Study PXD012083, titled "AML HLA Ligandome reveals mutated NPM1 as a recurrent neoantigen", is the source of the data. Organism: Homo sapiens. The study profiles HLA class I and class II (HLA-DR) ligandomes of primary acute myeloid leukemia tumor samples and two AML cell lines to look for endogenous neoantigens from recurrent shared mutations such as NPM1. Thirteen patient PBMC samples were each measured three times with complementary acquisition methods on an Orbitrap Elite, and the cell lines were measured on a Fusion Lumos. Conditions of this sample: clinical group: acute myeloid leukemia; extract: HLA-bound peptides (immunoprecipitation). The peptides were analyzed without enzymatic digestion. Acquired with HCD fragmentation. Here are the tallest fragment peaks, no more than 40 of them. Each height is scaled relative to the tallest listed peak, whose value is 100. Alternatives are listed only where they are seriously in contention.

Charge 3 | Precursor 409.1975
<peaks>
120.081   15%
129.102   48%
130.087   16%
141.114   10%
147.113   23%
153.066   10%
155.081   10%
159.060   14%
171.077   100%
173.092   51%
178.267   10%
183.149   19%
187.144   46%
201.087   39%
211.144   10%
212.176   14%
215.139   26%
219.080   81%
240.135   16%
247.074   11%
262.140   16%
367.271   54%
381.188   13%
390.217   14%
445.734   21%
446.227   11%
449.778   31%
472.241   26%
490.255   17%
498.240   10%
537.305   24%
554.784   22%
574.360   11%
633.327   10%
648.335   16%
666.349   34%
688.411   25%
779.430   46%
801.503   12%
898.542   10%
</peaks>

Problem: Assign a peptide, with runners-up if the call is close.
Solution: DMAEIEKFDK, probability 0.99

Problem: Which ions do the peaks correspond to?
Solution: 120.081 = Imm-F, 129.102 = y1-H2O, 130.087 = y1-NH3, 147.113 = y1, 219.080 = a2, 247.074 = b2, 262.140 = y2, 390.217 = y6^2, 445.734 = y7-H2O^2, 446.227 = y7-NH3^2, 490.255 = y8^2, 537.305 = y4, 648.335 = y5-H2O, 666.349 = y5, 779.430 = y6

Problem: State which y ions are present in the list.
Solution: y1, y2, y4, y5, y6 and y8.

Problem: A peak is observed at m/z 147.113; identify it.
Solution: You are looking at y1 at m/z 147.113, which corresponds to the last residue (K), charge 1+.

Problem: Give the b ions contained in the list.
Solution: b2.